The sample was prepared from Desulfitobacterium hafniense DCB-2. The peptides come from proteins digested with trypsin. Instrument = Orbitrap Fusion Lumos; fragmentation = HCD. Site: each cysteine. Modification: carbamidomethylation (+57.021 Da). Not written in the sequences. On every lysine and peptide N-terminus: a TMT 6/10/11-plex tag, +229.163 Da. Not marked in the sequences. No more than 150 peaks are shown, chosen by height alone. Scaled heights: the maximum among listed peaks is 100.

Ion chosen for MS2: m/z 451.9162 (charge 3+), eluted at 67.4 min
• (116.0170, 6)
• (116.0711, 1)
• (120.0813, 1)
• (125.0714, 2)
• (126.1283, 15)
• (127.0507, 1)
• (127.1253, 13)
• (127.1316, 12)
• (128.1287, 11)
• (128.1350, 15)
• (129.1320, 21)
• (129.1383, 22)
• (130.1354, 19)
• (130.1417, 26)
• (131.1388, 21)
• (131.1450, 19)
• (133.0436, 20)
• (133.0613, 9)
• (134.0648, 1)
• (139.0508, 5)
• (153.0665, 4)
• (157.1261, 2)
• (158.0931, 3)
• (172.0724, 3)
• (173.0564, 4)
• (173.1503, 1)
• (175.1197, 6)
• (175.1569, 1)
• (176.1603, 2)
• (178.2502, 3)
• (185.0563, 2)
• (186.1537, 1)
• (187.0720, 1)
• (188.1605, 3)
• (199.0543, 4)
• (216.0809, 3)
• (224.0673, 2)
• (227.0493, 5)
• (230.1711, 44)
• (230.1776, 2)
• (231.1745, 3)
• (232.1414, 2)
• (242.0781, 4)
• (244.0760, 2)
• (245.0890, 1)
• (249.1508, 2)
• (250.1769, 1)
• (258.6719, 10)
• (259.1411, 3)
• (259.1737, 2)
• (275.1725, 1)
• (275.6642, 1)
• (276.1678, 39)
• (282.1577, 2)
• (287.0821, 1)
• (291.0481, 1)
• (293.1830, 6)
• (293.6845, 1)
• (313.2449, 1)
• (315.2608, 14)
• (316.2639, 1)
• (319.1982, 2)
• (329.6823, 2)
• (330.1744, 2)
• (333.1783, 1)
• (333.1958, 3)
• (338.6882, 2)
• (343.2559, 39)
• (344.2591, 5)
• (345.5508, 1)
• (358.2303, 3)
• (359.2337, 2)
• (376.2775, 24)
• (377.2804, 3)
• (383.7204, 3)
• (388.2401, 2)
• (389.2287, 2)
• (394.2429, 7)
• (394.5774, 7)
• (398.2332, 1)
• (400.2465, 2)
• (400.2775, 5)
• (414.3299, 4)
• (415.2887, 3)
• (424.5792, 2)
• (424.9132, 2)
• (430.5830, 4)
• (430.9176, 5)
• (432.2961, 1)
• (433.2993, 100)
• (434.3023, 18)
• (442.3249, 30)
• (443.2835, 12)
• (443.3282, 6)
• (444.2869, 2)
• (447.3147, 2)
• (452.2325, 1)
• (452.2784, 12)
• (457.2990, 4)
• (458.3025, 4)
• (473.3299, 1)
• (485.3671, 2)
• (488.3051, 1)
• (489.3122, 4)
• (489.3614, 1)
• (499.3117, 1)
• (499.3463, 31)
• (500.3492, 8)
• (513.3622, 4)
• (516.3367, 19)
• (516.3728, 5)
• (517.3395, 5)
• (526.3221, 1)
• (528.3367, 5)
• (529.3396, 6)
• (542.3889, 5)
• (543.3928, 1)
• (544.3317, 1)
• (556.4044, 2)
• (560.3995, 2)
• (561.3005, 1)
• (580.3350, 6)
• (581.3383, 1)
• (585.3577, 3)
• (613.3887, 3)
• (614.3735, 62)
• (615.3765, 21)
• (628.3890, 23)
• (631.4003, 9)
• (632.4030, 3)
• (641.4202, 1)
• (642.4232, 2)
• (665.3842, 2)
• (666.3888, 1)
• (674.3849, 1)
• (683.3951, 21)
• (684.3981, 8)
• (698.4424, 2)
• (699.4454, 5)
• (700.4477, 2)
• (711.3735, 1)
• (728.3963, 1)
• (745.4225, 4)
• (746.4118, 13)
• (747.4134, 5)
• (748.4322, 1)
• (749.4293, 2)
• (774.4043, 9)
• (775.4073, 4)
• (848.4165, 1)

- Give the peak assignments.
  433.2993	y2+
614.3735	b4+
230.1711	whole tag
343.2559	b1+
499.3463	b3+
442.3249	b2+
130.1417	tag reporter
376.2775	y1+
129.1383	tag reporter
131.1388	tag reporter
615.3765	b4+ 13C
129.1320	tag reporter
133.0436	Imm-C(cam)
130.1354	tag reporter
516.3367	y3-CH4SO+
131.1450	tag reporter
434.3023	y2+ 13C
126.1283	tag reporter
128.1350	tag reporter
315.2608	a1+
127.1253	tag reporter
746.4118	a5+
127.1316	tag reporter
128.1287	tag reporter
774.4043	b5+
500.3492	b3+ 13C
443.3282	b2+ 13C
580.3350	y3+
747.4134	a5+ 13C
344.2591	b1+ 13C
517.3395	y3-CH4SO+ 13C
430.9176	parent-CH4SO+++ 13C
414.3299	a2+
430.5830	parent-CH4SO+++
173.0564	GD internal
775.4073	b5+ 13C
377.2804	y1+ 13C
231.1745	whole tag 13C
415.2887	y2-H2O+
282.1577	y3-NH3++
316.2639	a1+ 13C
848.4165	y6-CH4SO+
581.3383	y3+ 13C

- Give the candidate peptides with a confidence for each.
  LVGDCM(ox)GK (99%)